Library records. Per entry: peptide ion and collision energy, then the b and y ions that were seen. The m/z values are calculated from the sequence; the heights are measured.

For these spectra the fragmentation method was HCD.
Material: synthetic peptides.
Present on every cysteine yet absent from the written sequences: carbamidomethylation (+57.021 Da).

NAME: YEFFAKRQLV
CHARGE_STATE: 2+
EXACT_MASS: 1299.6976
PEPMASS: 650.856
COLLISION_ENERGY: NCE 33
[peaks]
293.113 (100) "b2";
357.735 (10) "y6^2";
431.269 (21) "y7^2";
440.182 (25) "b3";
504.803 (58) "y8^2";
515.330 (22) "y4";
535.775 (8) "b8^2";
569.324 (20) "y9^2";
643.425 (40) "y5";
714.462 (73) "y6";
861.531 (70) "y7";
1008.599 (88) "y8";
1137.641 (17) "y9"

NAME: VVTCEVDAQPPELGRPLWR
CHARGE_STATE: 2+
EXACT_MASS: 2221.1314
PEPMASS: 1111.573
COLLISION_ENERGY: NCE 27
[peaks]
175.119 (9) "y1";
300.192 (4) "b3";
571.335 (10) "y4";
589.265 (5) "b5";
610.849 (5) "y10^2";
710.396 (100) "y12^2";
784.458 (4) "y6";
803.360 (10) "b7";
817.444 (5) "y14^2";
897.542 (7) "y7";
1002.456 (9) "b9";
1220.690 (7) "y10";
1419.786 (8) "y12";
1651.811 (5) "b15"

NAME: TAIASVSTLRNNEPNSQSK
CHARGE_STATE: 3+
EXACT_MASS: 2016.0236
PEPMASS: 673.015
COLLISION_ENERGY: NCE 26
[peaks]
147.113 (7) "y1";
173.092 (28) "b2";
286.176 (15) "b3";
357.213 (7) "b4";
660.331 (7) "y6";
737.866 (35) "y13^2";
787.400 (15) "y14^2";
830.916 (64) "y15^2";
866.435 (100) "y16^2";
922.977 (57) "y17^2";
958.495 (7) "y18^2";
1474.724 (4) "y13"

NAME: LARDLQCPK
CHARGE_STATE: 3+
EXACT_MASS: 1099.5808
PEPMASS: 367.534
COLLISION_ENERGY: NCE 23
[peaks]
147.113 (1) "y1";
185.128 (1) "b2";
228.632 (3) "b4^2";
244.166 (4) "y2";
266.631 (1) "y4^2";
285.174 (1) "b5^2";
323.173 (1) "y5^2";
349.203 (2) "b6^2";
404.196 (10) "y3";
429.219 (1) "b7^2";
456.257 (5) "b4";
458.737 (14) "y7^2";
494.256 (100) "y8^2";
532.255 (6) "y4";
569.341 (3) "b5";
645.339 (1) "y5";
697.399 (1) "b6";
857.430 (1) "b7"

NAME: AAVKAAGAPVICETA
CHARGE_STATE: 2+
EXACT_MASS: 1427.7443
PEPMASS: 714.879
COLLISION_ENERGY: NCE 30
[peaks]
143.081 (14) "b2";
191.103 (37) "y2";
242.150 (24) "b3";
320.145 (8) "y3";
369.219 (36) "b9^2";
418.753 (23) "b10^2";
441.282 (16) "b5";
475.295 (24) "b11^2";
480.176 (45) "y4";
512.319 (40) "b6";
555.310 (9) "b12^2";
569.341 (21) "b7";
593.260 (11) "y5";
640.378 (96) "b8";
643.842 (6) "y13^2";
670.356 (16) "b14^2";
789.381 (38) "y7";
836.499 (100) "b10";
949.583 (79) "b11";
1109.614 (17) "b12";
1238.656 (10) "b13"

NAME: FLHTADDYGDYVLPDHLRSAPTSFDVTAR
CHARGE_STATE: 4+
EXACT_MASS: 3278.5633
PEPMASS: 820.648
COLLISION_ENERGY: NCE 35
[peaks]
175.119 (15) "y1";
246.156 (3) "y2";
261.160 (2) "b2";
347.204 (3) "y3";
398.219 (15) "b3";
400.682 (1) "b7^2";
446.272 (26) "y4";
497.254 (2) "y9^2";
499.266 (5) "b4";
561.299 (6) "y5";
568.238 (8) "b10^2";
570.303 (4) "b5";
590.636 (7) "y16^3";
628.331 (2) "y17^3";
649.770 (2) "b11^2";
654.339 (4) "y12^2";
685.330 (2) "b6";
708.367 (3) "y6";
710.881 (4) "y13^2";
779.410 (50) "y14^2";
795.382 (6) "b21^3";
795.400 (6) "y7";
800.357 (14) "b7";
836.924 (10) "y15^2";
885.450 (100) "y16^2";
896.447 (4) "y8";
941.992 (34) "y17^2";
963.421 (6) "b8";
991.526 (14) "y18^2";
993.500 (8) "y9";
1064.537 (4) "y10";
1130.572 (4) "y20^2";
1135.469 (29) "b10";
1151.569 (4) "y11";
1159.082 (3) "y21^2";
1298.532 (11) "b11";
1397.601 (4) "b12"

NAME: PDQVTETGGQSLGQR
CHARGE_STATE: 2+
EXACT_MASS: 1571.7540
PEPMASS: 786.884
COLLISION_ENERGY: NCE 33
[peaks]
175.119 (26) "y1";
213.087 (26) "b2";
303.178 (25) "y2";
341.146 (100) "b3";
360.199 (12) "y3";
440.214 (22) "b4";
473.283 (5) "y4";
541.262 (4) "b5";
560.315 (11) "y5";
670.304 (3) "b6";
688.374 (4) "y6";
745.395 (11) "y7";
802.417 (42) "y8";
903.464 (47) "y9";
1032.507 (39) "y10";
1133.555 (92) "y11";
1232.623 (25) "y12";
1270.591 (17) "b13";
1360.682 (6) "y13";
1398.650 (5) "b14";
1475.708 (7) "y14"

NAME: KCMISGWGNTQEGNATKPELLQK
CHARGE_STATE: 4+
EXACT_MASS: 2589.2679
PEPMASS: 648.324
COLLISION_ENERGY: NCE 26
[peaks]
147.113 (10) "y1";
275.171 (9) "y2";
289.133 (7) "b2";
310.648 (2) "b5^2";
364.221 (9) "y6^2";
388.255 (5) "y3";
420.173 (10) "b3";
428.269 (3) "y7^2";
432.199 (16) "b7^2";
460.710 (11) "b8^2";
478.792 (2) "y8^2";
485.932 (5) "y13^3";
501.340 (5) "y4";
517.731 (3) "b9^2";
519.614 (11) "y14^3";
533.257 (34) "b4";
557.628 (6) "y15^3";
568.255 (34) "b10^2";
599.843 (53) "y11^2";
620.289 (40) "b5";
638.662 (12) "y17^3";
664.364 (100) "y12^2";
677.311 (77) "b6";
696.805 (5) "b12^2";
724.375 (3) "y20^3";
727.435 (46) "y6";
728.394 (79) "y13^2";
778.918 (75) "y14^2";
815.395 (5) "b22^3";
821.398 (2) "y22^3";
835.939 (49) "y15^2";
863.390 (40) "b7";
864.450 (93) "y16^2";
920.412 (28) "b8";
956.578 (5) "y8";
957.489 (4) "y17^2";
986.000 (4) "y18^2";
1027.615 (4) "y9";
1034.455 (20) "b9";
1135.502 (4) "b10";
1198.679 (3) "y11";
1327.722 (3) "y12"

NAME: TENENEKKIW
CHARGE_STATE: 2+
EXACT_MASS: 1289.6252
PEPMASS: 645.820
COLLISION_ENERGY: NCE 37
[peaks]
205.097 (93) "y1";
231.098 (100) "b2";
318.181 (31) "y2";
345.140 (20) "b3";
409.232 (5) "y6^2";
446.276 (30) "y3";
473.753 (6) "y7^2";
474.183 (12) "b4";
530.775 (15) "y8^2";
543.775 (8) "b9^2";
574.371 (23) "y4";
588.226 (5) "b5";
703.414 (7) "y5";
717.269 (14) "b6";
817.457 (13) "y6";
845.364 (4) "b7";
946.499 (6) "y7";
973.458 (27) "b8";
1060.542 (13) "y8";
1086.543 (11) "b9";
1189.585 (2) "y9"